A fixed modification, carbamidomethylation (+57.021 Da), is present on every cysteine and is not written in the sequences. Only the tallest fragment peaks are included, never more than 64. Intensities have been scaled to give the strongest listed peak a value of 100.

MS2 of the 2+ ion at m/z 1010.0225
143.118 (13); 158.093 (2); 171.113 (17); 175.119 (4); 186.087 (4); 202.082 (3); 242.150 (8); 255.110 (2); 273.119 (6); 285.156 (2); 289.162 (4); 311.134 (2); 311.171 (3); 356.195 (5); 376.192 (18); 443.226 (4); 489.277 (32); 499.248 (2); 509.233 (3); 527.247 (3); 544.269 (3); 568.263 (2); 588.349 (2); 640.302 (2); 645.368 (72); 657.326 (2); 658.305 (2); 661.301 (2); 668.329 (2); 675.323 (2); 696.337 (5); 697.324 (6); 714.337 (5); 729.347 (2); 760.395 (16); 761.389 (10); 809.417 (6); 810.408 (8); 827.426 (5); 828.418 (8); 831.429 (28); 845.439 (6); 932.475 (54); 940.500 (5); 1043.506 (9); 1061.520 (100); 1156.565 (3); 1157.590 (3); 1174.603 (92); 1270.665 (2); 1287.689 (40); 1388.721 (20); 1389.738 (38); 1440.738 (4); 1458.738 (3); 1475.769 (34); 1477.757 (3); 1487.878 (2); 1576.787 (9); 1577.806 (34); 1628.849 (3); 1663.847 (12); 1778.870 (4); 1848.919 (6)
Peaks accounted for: 143.118 a2, 158.093 y1-NH3, 171.113 b2, 175.119 y1, 186.087 internal-AN, 202.082 internal-NS, 242.150 b3, 255.110 internal-ANS-H2O, 273.119 internal-ANS, 285.156 internal-VAN, 289.162 y2, 356.195 b4, 376.192 y3, 443.226 b5, 489.277 y4, 527.247 b6-NH3, 544.269 b6, 588.349 y5, 645.368 y6, 714.337 b8-H2O, 760.395 y7, 827.426 b9-H2O, 828.418 b9-NH3, 831.429 y8, 845.439 b9, 932.475 y9, 940.500 b10-H2O, 1043.506 y10-H2O, 1061.520 y10, 1157.590 y11-NH3, 1174.603 y11, 1270.665 y12-NH3, 1287.689 y12, 1388.721 y13, 1458.738 y14-NH3, 1475.769 y14, 1663.847 y16, 1848.919 y18
Plausible peptides:
1. AVANSTSTLIETADGVLSNR (prob. 99%)
Modified residues: none
Chemical formula: C83H143N25O33
Monoisotopic mass: 2018.0280 Da
Share of listed intensity explained: 80%
Protein: Cytoskeleton assembly control protein SLA2 (SMACR_05400, A0A8S8ZMF4)
Protein positions: 916-935

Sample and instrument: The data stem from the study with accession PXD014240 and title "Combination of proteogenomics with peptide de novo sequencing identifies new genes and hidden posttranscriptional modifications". Species sampled: Sordaria macrospora. Sample details: strain: R19027 (wild type); genotype: wild type; genome: PRJNA391581; material: mycelium; time: 7 days; medium: BMM liquid medium; method: trypsin digestion, pH 8. Proteins were cut into peptides with trypsin.